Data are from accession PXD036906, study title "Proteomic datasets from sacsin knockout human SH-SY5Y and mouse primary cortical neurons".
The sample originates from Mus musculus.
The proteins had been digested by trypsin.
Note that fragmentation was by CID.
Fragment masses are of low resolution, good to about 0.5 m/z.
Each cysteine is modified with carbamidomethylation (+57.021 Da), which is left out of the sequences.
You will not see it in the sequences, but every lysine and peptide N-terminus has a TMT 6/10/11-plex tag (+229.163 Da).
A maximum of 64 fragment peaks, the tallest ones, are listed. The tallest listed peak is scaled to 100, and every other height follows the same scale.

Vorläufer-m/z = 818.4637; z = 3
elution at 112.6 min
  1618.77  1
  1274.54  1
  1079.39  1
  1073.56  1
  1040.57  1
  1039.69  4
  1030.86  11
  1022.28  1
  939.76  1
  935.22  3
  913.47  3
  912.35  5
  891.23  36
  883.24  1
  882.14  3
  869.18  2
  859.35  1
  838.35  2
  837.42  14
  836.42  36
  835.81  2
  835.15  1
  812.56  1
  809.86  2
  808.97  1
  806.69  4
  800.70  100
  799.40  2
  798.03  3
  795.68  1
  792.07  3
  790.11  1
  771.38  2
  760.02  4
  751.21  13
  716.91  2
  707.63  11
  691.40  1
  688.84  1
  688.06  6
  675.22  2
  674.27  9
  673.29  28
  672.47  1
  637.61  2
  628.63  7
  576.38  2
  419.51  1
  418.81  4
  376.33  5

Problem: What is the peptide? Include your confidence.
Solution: VPLMELPTYTGSVYPTVK
Confidence in the match: 0.99

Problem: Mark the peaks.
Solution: b13-H2O^2 at 800.70; y5 at 836.42; b14^2 at 891.23; y4 at 673.29; y5 M+1 at 837.42; b12-H2O^2 or b12-NH3^2 at 751.21; b17-H2O^2 or b17-NH3^2 at 1030.86; b11-H2O^2 at 707.63; y4 M+1 at 674.27; b10^2 at 688.06; b6 at 912.35; y1 at 376.33; b17^2 at 1039.69; b12^2 at 760.02; y5^2 at 418.81; b14-H2O^2 at 882.14; b6 M+1 at 913.47; b5 at 799.40

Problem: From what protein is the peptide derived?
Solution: A-type potassium channel modulatory protein DPP6 (Dpp6, Q9Z218), residues 262 to 279.